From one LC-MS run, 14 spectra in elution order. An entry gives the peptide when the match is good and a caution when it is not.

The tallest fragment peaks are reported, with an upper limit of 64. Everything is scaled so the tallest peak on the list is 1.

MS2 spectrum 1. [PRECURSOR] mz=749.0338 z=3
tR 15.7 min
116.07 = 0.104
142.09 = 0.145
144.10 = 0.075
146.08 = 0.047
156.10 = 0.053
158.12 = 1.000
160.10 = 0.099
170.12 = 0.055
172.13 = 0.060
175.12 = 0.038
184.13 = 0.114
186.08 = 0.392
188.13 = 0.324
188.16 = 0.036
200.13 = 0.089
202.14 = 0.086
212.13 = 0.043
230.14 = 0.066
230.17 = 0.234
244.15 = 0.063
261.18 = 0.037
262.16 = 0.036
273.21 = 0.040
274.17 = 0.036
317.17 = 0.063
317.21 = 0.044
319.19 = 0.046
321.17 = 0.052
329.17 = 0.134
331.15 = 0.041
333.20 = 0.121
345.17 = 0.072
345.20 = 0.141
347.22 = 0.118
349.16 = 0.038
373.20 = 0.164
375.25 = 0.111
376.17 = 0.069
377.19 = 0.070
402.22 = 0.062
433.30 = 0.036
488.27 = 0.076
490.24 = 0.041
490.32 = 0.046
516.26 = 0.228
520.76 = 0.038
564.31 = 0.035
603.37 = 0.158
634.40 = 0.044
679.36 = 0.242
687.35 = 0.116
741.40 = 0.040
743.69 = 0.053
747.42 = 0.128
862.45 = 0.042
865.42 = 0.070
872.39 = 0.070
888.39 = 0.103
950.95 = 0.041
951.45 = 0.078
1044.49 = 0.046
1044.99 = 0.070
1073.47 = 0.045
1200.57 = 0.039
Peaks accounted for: 433.30: y2 | 490.32: y3 | 603.37: y4 | 747.42: y6 | 862.45: y7 | 679.36: y12 2+ | 865.42: y16 2+ | 950.95: y18 2+ | 345.20: b1 | 402.22: b2 | 516.26: b3 | 888.39: b7 | 1073.47: b9 | 488.27: a3 | 230.17: whole tag | 951.45: y18 2+ 13C
Sequences that fit: {"[+229.1629]-DGNP[+15.9949]GSDGQPGRDGSP[+15.9949]GGK[+229.1629]": "fair"}

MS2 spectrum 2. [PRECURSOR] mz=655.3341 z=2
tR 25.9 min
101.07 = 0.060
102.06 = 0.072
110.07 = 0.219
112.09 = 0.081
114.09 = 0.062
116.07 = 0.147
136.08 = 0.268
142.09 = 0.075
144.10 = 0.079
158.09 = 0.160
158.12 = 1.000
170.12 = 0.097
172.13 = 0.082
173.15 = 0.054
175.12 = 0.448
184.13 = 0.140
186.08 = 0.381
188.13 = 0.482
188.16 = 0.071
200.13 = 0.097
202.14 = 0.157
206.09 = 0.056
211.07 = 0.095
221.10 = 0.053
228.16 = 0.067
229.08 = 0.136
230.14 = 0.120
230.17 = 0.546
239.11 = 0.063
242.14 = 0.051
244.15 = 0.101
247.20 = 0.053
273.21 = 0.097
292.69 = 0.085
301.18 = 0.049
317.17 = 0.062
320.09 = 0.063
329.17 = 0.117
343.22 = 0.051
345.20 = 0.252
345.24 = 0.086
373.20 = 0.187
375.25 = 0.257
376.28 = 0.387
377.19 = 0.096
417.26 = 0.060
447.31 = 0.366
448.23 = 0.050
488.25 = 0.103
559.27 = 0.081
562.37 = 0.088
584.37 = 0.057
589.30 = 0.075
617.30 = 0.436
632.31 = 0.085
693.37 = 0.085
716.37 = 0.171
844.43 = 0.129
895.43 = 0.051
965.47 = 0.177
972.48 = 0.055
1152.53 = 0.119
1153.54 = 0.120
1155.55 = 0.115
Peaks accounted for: 175.12: y1 | 693.37: y5 | 965.47: y7 | 345.20: b1 | 488.25: b2 | 617.30: b3 | 716.37: b4 | 844.43: b5 | 972.48: b6 | 158.09: y1-NH3 | 448.23: y3-H2O | 589.30: a3 | 101.07: Q immonium | 102.06: E immonium | 112.09: R-NH3 immonium | 136.08: Y immonium | 230.17: whole tag
Sequences that fit: {"[+229.1629]-DE[+14.0157]EVQQYR": "good"}

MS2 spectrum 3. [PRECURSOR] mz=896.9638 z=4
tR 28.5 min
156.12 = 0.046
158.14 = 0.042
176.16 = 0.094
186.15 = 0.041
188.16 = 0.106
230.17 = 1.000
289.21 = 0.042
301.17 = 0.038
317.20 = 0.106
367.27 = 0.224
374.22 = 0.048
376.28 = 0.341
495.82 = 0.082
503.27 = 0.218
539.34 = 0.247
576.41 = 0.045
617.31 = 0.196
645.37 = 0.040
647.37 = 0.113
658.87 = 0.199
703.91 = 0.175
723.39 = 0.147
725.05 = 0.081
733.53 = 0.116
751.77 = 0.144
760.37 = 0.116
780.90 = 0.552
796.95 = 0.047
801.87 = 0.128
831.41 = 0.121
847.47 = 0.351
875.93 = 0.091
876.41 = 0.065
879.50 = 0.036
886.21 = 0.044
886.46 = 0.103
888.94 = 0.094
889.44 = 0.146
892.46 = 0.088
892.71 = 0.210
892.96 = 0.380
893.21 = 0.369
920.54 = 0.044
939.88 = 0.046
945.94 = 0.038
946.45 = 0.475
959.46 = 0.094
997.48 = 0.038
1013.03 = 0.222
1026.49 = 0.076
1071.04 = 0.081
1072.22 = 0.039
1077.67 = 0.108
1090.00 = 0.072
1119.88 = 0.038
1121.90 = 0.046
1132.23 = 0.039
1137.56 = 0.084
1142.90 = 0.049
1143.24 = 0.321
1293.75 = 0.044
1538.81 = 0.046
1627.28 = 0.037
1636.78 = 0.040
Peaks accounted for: 376.28: y1 | 733.53: y2 | 367.27: y2 2+ | 495.82: y4 2+ | 1077.67: y5 | 539.34: y5 2+ | 1293.75: y7 | 647.37: y7 2+ | 703.91: y8 2+ | 796.95: y10 2+ | 847.47: y11 2+ | 1013.03: y14 2+ | 317.20: b1 | 374.22: b2 | 503.27: b3 | 617.31: b4 | 760.37: b5 | 831.41: b6 | 959.46: b7 | 658.87: b8 2+ | 723.39: b9 2+ | 780.90: b10 2+ | 888.94: b12 2+ | 946.45: b13 2+ | 1090.00: b16 2+ | 289.21: a1 | 892.46: prec-H2O 4+ | 892.71: prec-NH3 4+ | 230.17: whole tag | 889.44: b12 2+ 13C | 892.96: prec-NH3 4+ 13C | 893.21: prec-NH3 4+ 13C2
Sequences that fit: {"[+229.1629]-SGENE[+14.0157]AQK[+229.1629]EDSEDTGELSESQEK[+229.1629]K[+229.1629]": "good"}

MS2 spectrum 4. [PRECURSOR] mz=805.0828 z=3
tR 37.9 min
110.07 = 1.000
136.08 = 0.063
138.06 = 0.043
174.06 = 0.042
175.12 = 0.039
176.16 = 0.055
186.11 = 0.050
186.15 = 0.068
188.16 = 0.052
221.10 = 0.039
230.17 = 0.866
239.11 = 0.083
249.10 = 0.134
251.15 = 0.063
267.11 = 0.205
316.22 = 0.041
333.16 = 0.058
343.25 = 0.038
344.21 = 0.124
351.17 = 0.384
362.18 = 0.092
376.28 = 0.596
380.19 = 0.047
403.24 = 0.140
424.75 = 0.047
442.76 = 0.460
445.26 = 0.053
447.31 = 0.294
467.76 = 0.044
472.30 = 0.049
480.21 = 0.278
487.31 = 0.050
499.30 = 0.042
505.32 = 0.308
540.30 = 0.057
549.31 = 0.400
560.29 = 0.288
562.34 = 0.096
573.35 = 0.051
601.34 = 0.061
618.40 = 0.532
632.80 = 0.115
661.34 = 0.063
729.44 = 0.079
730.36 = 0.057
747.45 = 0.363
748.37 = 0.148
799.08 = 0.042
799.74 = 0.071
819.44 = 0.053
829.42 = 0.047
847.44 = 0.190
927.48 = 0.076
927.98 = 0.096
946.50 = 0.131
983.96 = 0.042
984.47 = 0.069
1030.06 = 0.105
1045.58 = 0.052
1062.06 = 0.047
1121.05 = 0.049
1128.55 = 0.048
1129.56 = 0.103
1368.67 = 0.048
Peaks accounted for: 376.28: y1 | 447.31: y2 | 562.34: y3 | 403.24: y5 2+ | 467.76: y6 2+ | 1368.67: y9 | 927.48: y14 2+ | 344.21: b1 | 445.26: b2 | 560.29: b3 | 661.34: b4 | 748.37: b5 | 847.44: b6 | 946.50: b7 | 1045.58: b8 | 983.96: b15 2+ | 632.80: y8-NH3 2+ | 730.36: b5-H2O | 829.42: b6-H2O | 316.22: a1 | 819.44: a6 | 799.08: prec-H2O 3+ | 230.17: whole tag | 927.98: y14 2+ 13C | 984.47: b15 2+ 13C
Sequences that fit: {"[+229.1629]-NTDTSVVVSW[+31.9898]EESRDAK[+229.1629]": "good"}

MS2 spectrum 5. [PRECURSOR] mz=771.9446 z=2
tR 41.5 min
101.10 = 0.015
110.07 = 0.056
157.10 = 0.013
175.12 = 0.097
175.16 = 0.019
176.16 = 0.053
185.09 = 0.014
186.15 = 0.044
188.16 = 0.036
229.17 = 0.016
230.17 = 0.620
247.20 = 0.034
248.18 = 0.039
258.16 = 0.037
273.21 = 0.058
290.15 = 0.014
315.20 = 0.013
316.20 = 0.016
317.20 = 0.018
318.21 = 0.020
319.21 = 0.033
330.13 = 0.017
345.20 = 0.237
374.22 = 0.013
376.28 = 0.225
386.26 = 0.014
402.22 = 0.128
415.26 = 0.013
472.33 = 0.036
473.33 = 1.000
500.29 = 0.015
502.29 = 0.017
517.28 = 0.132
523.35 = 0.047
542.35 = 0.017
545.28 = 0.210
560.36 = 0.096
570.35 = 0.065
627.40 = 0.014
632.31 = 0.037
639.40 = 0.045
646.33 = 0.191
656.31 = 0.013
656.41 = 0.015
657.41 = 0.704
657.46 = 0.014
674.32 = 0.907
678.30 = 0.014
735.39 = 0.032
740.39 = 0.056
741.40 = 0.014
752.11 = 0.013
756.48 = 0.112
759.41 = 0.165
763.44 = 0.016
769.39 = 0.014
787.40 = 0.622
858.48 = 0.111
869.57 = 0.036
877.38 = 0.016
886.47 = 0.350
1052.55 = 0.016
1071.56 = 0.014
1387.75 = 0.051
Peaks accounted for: 376.28: y1 | 473.33: y2 | 560.36: y3 | 657.41: y4 | 756.48: y5 | 869.57: y6 | 345.20: b1 | 402.22: b2 | 545.28: b3 | 674.32: b4 | 787.40: b5 | 886.47: b6 | 542.35: y3-H2O | 639.40: y4-H2O | 656.31: b4-H2O | 769.39: b5-H2O | 1052.55: b8-H2O | 317.20: a1 | 374.22: a2 | 517.28: a3 | 646.33: a4 | 759.41: a5 | 858.48: a6 | 157.10: int(PS-CO) | 185.09: int(PS) | 330.13: int(GE[+14.0157]E) | 230.17: whole tag
Sequences that fit: {"[+229.1629]-DGE[+14.0157]EIVPSPK[+229.1629]": "good"}

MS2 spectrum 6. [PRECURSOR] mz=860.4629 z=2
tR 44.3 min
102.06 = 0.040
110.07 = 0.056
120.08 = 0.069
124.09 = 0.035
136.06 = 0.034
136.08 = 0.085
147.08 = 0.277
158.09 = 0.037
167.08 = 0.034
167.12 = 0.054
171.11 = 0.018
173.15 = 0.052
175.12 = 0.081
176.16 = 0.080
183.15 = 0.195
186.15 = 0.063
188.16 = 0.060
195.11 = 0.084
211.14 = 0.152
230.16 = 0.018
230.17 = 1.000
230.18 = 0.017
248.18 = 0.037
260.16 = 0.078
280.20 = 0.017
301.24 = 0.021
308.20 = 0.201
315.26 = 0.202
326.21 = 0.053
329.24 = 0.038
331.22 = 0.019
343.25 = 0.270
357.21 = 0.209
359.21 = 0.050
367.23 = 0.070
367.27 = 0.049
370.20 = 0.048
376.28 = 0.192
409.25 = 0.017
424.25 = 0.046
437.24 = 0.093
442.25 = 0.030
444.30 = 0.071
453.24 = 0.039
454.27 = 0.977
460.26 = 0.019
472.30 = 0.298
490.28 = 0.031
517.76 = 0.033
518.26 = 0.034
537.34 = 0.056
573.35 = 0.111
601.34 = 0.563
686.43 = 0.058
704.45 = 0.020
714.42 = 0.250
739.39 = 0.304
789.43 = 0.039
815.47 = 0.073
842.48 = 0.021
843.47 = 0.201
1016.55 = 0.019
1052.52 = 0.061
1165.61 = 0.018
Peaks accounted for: 147.08: y1 | 260.16: y2 | 357.21: y3 | 454.27: y4 | 367.23: b1 | 424.25: b2 | 537.34: b3 | 739.39: b5 | 1052.52: b8 | 1165.61: b9 | 437.24: y4-NH3 | 453.24: b7-H2O 2+ | 517.76: b8-H2O 2+ | 308.20: int(PPI) | 409.25: int(ITPP) | 102.06: E immonium | 110.07: H immonium | 230.17: whole tag | 518.26: b8-H2O 2+ 13C
Sequences that fit: {"[+229.1629]-HGLSDPSEITPPIQ": "firm"}

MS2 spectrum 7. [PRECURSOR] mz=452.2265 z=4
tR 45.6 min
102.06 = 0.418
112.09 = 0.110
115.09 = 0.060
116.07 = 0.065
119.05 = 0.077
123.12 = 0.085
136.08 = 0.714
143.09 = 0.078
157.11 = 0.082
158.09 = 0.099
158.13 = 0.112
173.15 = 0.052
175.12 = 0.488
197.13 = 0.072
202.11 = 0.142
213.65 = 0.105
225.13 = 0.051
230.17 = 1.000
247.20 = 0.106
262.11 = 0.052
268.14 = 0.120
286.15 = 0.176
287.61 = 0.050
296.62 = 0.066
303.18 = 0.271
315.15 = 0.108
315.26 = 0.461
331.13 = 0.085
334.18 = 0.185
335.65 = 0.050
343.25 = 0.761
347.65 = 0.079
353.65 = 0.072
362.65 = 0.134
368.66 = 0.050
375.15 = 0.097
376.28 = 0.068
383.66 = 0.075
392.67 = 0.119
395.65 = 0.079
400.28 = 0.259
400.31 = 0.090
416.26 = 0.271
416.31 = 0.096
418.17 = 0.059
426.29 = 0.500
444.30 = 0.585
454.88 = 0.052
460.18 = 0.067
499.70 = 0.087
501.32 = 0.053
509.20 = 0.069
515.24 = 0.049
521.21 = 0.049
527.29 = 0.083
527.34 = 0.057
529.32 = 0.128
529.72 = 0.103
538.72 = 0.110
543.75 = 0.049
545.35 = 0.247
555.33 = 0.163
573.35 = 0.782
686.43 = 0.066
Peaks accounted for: 175.12: y1 | 303.18: y2 | 416.26: y3 | 335.65: y5 2+ | 343.25: b1 | 444.30: b2 | 573.35: b3 | 686.43: b4 | 157.11: y1-H2O | 158.09: y1-NH3 | 286.15: y2-NH3 | 426.29: b2-H2O | 555.33: b3-H2O | 315.26: a1 | 416.31: a2 | 545.35: a3 | 375.15: int(EGTS) | 102.06: E immonium | 112.09: R-NH3 immonium | 136.08: Y immonium | 230.17: whole tag
Sequences that fit: {"[+229.1629]-ITEIYEGTSEIQR plus a calcium ion in place of two protons (+37.947 Da), site not determined": "good"}

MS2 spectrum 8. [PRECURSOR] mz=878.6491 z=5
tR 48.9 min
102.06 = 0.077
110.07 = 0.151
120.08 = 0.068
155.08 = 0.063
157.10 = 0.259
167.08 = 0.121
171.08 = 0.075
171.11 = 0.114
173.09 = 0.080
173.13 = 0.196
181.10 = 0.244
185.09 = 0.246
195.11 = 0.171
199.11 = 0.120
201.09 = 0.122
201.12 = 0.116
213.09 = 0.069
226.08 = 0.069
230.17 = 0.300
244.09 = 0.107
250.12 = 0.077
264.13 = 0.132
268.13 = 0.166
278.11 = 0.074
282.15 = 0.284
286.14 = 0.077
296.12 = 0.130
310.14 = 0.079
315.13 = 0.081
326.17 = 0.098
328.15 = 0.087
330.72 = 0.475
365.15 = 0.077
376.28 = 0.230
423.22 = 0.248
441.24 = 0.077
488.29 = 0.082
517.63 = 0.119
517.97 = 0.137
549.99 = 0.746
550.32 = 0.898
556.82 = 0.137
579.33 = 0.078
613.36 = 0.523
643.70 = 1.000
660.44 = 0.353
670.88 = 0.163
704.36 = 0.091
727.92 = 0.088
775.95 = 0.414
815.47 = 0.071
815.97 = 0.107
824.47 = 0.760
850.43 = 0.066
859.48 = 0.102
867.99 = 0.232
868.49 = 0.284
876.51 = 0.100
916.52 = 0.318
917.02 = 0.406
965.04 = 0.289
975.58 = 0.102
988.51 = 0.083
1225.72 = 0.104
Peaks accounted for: 376.28: y1 | 660.44: y4 | 330.72: y4 2+ | 876.51: y6 | 975.58: y7 | 488.29: y7 2+ | 556.82: y8 2+ | 1225.72: y9 | 613.36: y9 2+ | 670.88: y10 2+ | 775.95: y12 2+ | 517.63: y12 3+ | 824.47: y13 2+ | 549.99: y13 3+ | 867.99: y14 2+ | 916.52: y15 2+ | 965.04: y16 2+ | 643.70: y16 3+ | 201.09: b2 | 315.13: b3 | 859.48: y6-NH3 | 815.47: y13-H2O 2+ | 815.97: y13-NH3 2+ | 173.09: a2 | 157.10: int(GV) | 167.08: int(PS-H2O) | 171.11: int(PT-CO) | 173.13: int(LS-CO) | 181.10: int(PT-H2O) | 185.09: int(PS) | 195.11: int(PP) | 199.11: int(PT) | 201.12: int(LS) | 213.09: int(DP) | 226.08: int(EN-H2O) | 244.09: int(EN) | 264.13: int(SPP-H2O) | 268.13: int(PTS-H2O) | 282.15: int(SPP) | 286.14: int(PTS) | 310.14: int(EPT-H2O) | 326.17: int(PLD) | 328.15: int(EPT) | 423.22: int(PPLD) | 441.24: int(PTEI) | 102.06: E immonium | 110.07: H immonium | 230.17: whole tag | 517.97: y12 3+ 13C | 550.32: y13 3+ 13C | 868.49: y14 2+ 13C | 917.02: y15 2+ 13C
Sequences that fit: {"AENEAGVGHPSEPTEILSIEDPTSPPSPPLDLHVTDAGRK[+229.1629]": "good"}

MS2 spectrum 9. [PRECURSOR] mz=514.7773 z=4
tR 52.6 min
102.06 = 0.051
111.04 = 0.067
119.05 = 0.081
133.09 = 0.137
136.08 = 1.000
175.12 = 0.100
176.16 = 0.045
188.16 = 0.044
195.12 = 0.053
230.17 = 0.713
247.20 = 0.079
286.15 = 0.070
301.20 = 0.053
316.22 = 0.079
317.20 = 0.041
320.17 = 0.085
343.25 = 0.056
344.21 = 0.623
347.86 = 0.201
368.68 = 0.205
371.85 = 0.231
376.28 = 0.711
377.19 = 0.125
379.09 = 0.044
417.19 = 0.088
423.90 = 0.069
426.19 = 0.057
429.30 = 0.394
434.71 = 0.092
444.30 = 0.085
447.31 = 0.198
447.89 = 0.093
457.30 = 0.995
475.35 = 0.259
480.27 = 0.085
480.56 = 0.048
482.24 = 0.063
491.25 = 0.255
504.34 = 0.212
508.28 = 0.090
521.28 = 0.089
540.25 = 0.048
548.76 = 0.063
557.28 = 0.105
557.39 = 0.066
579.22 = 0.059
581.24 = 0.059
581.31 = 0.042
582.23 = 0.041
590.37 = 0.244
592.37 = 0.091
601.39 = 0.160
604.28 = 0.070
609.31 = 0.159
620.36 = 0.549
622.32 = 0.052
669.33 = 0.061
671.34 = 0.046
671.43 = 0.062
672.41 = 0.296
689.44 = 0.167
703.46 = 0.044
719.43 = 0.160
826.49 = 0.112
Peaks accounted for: 376.28: y1 | 447.31: y2 | 504.34: y3 | 601.39: y4 | 301.20: y4 2+ | 434.71: y6 2+ | 491.25: y7 2+ | 548.76: y8 2+ | 669.33: y10 2+ | 344.21: b1 | 457.30: b2 | 620.36: b3 | 719.43: b4 | 426.19: y6-NH3 2+ | 482.24: y7-H2O 2+ | 540.25: y8-NH3 2+ | 604.28: y9-NH3 2+ | 316.22: a1 | 429.30: a2 | 592.37: a3 | 136.08: Y immonium | 230.17: whole tag
Sequences that fit: {"[+229.1629]-NIYVLQDLDNPGAK[+229.1629] plus a calcium ion in place of two protons (+37.947 Da), site not determined": "good"}

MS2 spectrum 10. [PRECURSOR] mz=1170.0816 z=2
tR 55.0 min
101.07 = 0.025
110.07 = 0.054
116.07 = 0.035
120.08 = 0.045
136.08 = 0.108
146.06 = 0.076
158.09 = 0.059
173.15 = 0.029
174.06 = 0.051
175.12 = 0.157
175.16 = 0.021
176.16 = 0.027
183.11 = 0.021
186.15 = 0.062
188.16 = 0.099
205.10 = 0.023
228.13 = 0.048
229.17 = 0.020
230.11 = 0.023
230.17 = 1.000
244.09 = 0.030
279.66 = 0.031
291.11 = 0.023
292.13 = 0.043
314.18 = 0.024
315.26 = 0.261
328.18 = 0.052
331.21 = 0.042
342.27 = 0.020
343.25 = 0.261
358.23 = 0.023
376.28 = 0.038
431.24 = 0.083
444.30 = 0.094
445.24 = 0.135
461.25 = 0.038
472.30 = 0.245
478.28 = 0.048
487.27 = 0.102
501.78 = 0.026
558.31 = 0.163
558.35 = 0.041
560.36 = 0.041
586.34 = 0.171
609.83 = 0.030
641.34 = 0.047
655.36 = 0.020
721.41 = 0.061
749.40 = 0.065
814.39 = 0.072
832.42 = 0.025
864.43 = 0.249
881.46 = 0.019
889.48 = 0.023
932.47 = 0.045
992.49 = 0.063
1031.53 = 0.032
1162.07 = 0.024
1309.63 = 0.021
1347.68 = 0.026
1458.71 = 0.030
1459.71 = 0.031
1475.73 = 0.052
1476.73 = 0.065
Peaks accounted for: 175.12: y1 | 331.21: y3 | 478.28: y4 | 641.34: y5 | 932.47: y7 | 1031.53: y8 | 1347.68: y11 | 1475.73: y12 | 343.25: b1 | 472.30: b2 | 586.34: b3 | 749.40: b4 | 864.43: b5 | 992.49: b6 | 158.09: y1-NH3 | 314.18: y3-NH3 | 461.25: y4-NH3 | 814.39: y6-NH3 | 1458.71: y12-NH3 | 315.26: a1 | 444.30: a2 | 558.35: a3 | 721.41: a4 | 205.10: int(FG) | 228.13: int(QV) | 230.11: int(TQ) | 244.09: int(EN) | 292.13: int(TW[+3.9949]) | 101.07: Q immonium | 120.08: F immonium | 136.08: Y immonium | 230.17: whole tag | 1459.71: y12-NH3 13C | 1476.73: y12 13C
Sequences that fit: {"[+229.1629]-IENYDQSTQVTW[+3.9949]YFGVR": "good"}

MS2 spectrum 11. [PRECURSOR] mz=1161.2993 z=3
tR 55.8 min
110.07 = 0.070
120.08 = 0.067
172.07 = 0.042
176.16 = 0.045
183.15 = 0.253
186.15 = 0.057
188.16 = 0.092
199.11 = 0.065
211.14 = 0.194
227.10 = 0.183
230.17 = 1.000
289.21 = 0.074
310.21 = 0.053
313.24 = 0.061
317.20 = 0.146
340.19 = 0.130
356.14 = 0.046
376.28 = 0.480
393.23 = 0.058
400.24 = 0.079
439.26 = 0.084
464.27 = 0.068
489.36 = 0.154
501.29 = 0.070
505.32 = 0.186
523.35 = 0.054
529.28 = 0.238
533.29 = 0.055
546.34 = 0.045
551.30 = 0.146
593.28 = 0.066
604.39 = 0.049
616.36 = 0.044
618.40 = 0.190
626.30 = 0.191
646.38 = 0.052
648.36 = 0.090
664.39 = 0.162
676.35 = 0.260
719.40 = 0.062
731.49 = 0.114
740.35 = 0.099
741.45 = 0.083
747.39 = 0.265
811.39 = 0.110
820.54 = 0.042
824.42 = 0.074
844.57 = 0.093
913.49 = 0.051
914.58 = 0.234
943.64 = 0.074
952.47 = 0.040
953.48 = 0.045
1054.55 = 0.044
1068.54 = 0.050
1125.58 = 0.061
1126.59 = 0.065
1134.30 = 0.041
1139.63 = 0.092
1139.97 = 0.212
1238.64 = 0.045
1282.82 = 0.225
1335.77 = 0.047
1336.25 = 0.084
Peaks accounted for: 376.28: y1 | 505.32: y2 | 618.40: y3 | 731.49: y4 | 844.57: y5 | 943.64: y6 | 1282.82: y9 | 820.54: y10 2+ | 914.58: y12 2+ | 317.20: b1 | 593.28: b3 | 740.35: b4 | 811.39: b5 | 400.24: b2-CH4SO | 529.28: b3-CH4SO | 676.35: b4-CH4SO | 747.39: b5-CH4SO | 289.21: a1 | 1139.63: prec-CH4SO 3+ | 340.19: int(PLE) | 439.26: int(PLEV) | 546.34: int(STK[+229.1629]) | 120.08: F immonium | 230.17: whole tag | 1139.97: prec-CH4SO 3+ 13C
Sequences that fit: {"[+229.1629]-SM[+15.9949]EFAPSEGAGTQDSTK[+229.1629]PLEVLLLEK[+229.1629] selected as M+1": "firm"}

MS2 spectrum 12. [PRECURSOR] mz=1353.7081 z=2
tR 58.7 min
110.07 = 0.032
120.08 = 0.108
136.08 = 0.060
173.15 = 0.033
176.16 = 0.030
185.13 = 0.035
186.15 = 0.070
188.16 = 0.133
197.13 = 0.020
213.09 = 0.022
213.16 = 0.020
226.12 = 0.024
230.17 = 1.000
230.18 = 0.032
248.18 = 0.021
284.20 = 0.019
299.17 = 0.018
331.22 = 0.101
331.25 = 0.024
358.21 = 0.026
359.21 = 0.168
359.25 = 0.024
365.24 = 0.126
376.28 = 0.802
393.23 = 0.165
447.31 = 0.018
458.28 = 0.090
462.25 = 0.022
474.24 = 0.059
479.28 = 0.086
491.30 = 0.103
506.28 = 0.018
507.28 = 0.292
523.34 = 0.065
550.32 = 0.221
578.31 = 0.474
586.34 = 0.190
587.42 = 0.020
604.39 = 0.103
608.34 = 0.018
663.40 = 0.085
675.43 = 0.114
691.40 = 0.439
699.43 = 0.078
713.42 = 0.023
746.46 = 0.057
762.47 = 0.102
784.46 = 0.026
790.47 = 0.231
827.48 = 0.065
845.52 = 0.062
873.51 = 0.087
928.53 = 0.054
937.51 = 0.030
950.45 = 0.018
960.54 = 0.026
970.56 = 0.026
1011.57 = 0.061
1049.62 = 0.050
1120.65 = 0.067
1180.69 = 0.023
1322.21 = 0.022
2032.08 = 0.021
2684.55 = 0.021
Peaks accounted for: 376.28: y1 | 491.30: y2 | 604.39: y3 | 675.43: y4 | 746.46: y5 | 845.52: y6 | 1049.62: y8 | 1120.65: y9 | 393.23: b1 | 507.28: b2 | 578.31: b3 | 691.40: b4 | 790.47: b5 | 937.51: b6 | 359.25: y1-NH3 | 873.51: b6-CH4SO | 960.54: b7-CH4SO | 365.24: a1 | 479.28: a2 | 550.32: a3 | 663.40: a4 | 762.47: a5 | 185.13: int(AL) | 213.16: int(LV) | 284.20: int(ALV) | 299.17: int(NAL) | 120.08: F immonium | 136.08: Y immonium | 230.17: whole tag
Sequences that fit: {"[+229.1629]-YNALVM[+15.9949]SAFNNDAGFVAALDK[+229.1629] selected as M+1": "firm"}

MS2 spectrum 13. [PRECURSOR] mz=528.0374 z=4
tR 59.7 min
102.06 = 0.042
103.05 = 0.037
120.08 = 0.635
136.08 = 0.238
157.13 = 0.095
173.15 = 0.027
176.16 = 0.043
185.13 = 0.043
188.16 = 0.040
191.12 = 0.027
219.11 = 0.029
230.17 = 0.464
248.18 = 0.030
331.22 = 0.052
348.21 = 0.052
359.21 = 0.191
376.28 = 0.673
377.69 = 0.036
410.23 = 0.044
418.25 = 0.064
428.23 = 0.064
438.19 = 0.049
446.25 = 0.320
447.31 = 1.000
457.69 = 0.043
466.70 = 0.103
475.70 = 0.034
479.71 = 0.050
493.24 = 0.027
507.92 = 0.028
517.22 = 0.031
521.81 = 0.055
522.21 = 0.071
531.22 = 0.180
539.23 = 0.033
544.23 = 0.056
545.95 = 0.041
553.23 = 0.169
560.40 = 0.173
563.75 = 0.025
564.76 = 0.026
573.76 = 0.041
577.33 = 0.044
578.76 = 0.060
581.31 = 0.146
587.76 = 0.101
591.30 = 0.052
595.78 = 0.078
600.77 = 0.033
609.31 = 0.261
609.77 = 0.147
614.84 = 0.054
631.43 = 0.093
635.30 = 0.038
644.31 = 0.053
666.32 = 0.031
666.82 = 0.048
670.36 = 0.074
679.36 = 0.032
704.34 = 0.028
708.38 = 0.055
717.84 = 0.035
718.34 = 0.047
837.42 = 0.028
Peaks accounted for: 376.28: y1 | 447.31: y2 | 560.40: y3 | 631.43: y4 | 359.21: b1 | 446.25: b2 | 609.31: b3 | 708.38: b4 | 837.42: b5 | 577.33: y8-H2O 2+ | 428.23: b2-H2O | 591.30: b3-H2O | 331.22: a1 | 418.25: a2 | 581.31: a3 | 157.13: int(AL-CO) | 185.13: int(AL) | 191.12: int(FA-CO) | 219.11: int(FA) | 102.06: E immonium | 120.08: F immonium | 136.08: Y immonium | 230.17: whole tag
Sequences that fit: {"[+229.1629]-ESYVETELIFALAK[+229.1629] and a calcium ion in place of two protons (+37.947 Da), position not fixed by the fragments": "good"}

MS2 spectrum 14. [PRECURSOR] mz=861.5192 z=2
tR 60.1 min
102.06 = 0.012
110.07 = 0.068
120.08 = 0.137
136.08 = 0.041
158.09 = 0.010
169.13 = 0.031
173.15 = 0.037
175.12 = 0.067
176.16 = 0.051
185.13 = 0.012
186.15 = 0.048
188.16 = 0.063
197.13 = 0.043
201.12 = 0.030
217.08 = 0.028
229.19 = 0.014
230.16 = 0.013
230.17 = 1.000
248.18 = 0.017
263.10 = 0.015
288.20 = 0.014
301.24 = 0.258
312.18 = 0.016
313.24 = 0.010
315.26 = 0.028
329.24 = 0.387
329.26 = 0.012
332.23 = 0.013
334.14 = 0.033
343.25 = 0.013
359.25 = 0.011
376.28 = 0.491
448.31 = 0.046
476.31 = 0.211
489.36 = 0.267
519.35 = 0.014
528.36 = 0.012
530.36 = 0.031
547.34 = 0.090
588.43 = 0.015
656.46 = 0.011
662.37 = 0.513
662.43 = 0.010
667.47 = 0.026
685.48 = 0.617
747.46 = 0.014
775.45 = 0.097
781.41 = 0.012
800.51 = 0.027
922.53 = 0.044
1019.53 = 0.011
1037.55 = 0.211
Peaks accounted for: 376.28: y1 | 489.36: y2 | 588.43: y3 | 685.48: y4 | 800.51: y5 | 329.24: b1 | 476.31: b2 | 547.34: b3 | 662.37: b4 | 775.45: b5 | 922.53: b6 | 1037.55: b7 | 359.25: y1-NH3 | 667.47: y4-H2O | 301.24: a1 | 448.31: a2 | 519.35: a3 | 747.46: a5 | 169.13: int(PV-CO) | 197.13: int(PV) | 263.10: int(FD) | 334.14: int(FAD) | 120.08: F immonium | 230.17: whole tag
Sequences that fit: {"[+229.1629]-VFADLFDPVIK[+229.1629]": "firm"}

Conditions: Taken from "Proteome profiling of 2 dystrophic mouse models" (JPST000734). The origin of the sample is Mus musculus. Sample details: strain: C57BL/6 background; material: tibialis anterior muscle; health: mixed: healthy and Duchenne muscular dystrophy models; multiplexed genotypes: wild type, mdx, mdx52 (3 mice each); fraction: IEF fraction 32. The digest was prepared with trypsin. Fragmentation: HCD; instrument: Q Exactive.